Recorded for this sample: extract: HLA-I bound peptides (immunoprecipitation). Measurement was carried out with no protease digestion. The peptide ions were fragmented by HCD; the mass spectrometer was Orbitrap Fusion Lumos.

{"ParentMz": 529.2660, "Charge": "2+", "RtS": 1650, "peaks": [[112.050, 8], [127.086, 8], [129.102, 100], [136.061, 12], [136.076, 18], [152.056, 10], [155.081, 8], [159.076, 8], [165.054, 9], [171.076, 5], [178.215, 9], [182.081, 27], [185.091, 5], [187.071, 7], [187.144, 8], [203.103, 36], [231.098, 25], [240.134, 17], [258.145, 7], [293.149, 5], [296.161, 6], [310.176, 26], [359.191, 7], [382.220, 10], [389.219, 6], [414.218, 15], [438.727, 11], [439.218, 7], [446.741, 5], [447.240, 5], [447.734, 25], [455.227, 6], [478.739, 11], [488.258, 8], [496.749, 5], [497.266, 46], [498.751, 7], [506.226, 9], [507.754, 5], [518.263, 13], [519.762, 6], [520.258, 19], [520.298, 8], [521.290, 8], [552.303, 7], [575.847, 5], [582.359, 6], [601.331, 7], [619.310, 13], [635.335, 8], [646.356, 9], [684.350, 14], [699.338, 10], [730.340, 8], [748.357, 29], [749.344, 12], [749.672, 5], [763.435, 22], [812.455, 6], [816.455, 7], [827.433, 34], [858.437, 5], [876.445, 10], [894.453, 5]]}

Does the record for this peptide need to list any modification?
Yes: oxidation on M4.

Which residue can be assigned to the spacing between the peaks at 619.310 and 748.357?
The residue mass of glutamate (E) is 129.043, which matches the gap of 129.047.

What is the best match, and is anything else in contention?
TEKM(+15.99)IEKY
Conf.: almost certain, 99%

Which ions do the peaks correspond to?
ion	m/z
y1	182.081
y2	310.176
y3	439.218
y4	552.303
y5	699.338
y6	827.433
y6^2+	414.218
y7^2+	478.739
b2	231.098
b3	359.191
b4	506.226
b5	619.310
b6	748.357
b7	876.445
b7^2+	438.727
y2-NH3	293.149
y5-CH4SO	635.335
y6-CH4SO	763.435
y6-CH4SO^2+	382.220
y7-CH4SO^2+	446.741
b6-H2O	730.340
b7-CH4SO	812.455
b7-H2O	858.437
a2	203.103
p-CH4SO^2+	497.266
p-H2O^2+	520.258
int EK-H2O	240.134
int EK	258.145
int KM(+15.99)I	389.219
int EKM(+15.99)I	518.263
imm. Y	136.076
y7-CH4SO^2+ isotope	447.240

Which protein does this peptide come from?
Spectrin beta chain, erythrocytic (SPTB, P11277), residues 300 to 307 (shared; other genes: 1).

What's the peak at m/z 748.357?
m/z 748.357 corresponds to b6, i.e. the first 6 residues (TEKMIE), charge 1+.